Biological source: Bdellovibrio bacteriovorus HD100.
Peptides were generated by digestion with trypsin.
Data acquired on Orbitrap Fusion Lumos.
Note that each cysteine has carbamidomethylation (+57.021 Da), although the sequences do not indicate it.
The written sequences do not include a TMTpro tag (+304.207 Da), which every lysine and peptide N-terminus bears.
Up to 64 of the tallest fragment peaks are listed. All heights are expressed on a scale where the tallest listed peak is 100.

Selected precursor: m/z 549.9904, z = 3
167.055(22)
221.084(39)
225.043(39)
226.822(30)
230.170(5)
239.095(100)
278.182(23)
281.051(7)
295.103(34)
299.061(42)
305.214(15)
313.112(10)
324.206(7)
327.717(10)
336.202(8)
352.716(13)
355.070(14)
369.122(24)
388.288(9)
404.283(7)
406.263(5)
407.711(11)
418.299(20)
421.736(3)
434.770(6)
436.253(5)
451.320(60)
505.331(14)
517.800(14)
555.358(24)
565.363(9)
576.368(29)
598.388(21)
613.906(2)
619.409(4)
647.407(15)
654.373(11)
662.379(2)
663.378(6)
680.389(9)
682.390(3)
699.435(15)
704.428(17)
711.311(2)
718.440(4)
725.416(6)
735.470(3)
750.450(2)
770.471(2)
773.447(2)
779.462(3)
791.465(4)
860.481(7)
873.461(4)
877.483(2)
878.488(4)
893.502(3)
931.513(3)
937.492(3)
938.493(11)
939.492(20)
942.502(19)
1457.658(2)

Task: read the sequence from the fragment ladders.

Precursor record: m/z 549.9904 | charge 3+ | neutral mass 1646.949 Da.

Beginning at water plus a proton (19.018), read the y ions from the C-terminus:
y1 451.320: +432.302 = K(+304.21)
y2 598.388: +147.068 = F
y3 699.435: +101.047 = T
y4 770.471: +71.036 = A
Spacing between the final y ion and MH+: 877.49 = an unresolved gap

The b ions, taken from the N-terminus, build up from a proton (1.007):
b1 406.263: +405.256 = T with the terminal +304.21
b2 505.331: +99.068 = V
b3 576.368: +71.037 = A
b4 647.407: +71.039 = A
b5 704.428: +57.021 = G
b6 791.465: +87.037 = S
b7 878.488: +87.023 = S

Assigned peptide TVAAGSSATFK, theoretical mass 1646.949 Da.

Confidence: secure, 99%
Fragment annotation: [(305.214, "intact tag"), (406.263, "b(1)"), (451.320, "y(1)"), (505.331, "b(2)"), (576.368, "b(3)"), (598.388, "y(2)"), (619.409, "a(4)"), (647.407, "b(4)"), (699.435, "y(3)"), (704.428, "b(5)"), (770.471, "y(4)"), (773.447, "b(6)-H2O"), (791.465, "b(6)"), (860.481, "b(7)-H2O"), (878.488, "b(7)"), (931.513, "b(8)-H2O")]